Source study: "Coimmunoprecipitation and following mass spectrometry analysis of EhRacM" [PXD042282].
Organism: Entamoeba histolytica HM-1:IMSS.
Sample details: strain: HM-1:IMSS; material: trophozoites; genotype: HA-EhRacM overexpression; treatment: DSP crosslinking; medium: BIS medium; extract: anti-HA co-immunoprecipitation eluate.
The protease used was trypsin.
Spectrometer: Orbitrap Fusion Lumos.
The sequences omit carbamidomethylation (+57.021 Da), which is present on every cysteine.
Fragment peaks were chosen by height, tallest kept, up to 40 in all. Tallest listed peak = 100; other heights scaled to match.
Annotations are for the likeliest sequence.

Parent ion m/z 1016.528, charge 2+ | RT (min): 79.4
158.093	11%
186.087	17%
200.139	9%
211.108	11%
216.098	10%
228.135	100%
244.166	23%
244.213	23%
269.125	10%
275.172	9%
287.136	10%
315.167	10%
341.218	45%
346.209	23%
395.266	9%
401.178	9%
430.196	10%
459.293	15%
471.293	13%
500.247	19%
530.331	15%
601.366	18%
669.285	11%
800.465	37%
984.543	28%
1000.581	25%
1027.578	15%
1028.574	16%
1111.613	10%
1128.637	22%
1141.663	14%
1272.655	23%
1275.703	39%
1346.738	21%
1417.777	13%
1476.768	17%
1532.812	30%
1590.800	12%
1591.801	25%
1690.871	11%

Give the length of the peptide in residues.
The peptide has 20 residues.

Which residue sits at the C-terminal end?
Lysine (K).

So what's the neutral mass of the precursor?
From (m/z − 1.00728) × 2 we get 2031.041 Da.

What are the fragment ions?
275.172 (y2); 346.209 (y3); 459.293 (y4); 530.331 (y5); 601.366 (y6); 800.465 (y8); 1000.581 (y10); 1128.637 (y11); 1275.703 (y12); 1346.738 (y13); 1417.777 (y14); 1532.812 (y15); 186.087 (b2); 287.136 (b3); 401.178 (b4); 500.247 (b5); 1111.613 (y11-NH3); 269.125 (b3-H2O); 669.285 (b7-NH3); 158.093 (a2); 216.098 (internal TN); 315.167 (internal TNV); 430.196 (internal TNVD)

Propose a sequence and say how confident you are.
NATNVDAAFQSIAQAAIAQK
P(correct): 99%

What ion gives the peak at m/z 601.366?
m/z 601.366 represents y6, namely the last 6 residues (AAIAQK), charge 1+.

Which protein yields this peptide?
Small GTPase Rab7A (EHI_192810, A0A8U0WPK6), residues 159 to 178.

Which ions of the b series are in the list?
b2, b3, b4 and b5.

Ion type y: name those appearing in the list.
y2, y3, y4, y5, y6, y8, y10, y11, y12, y13, y14 and y15.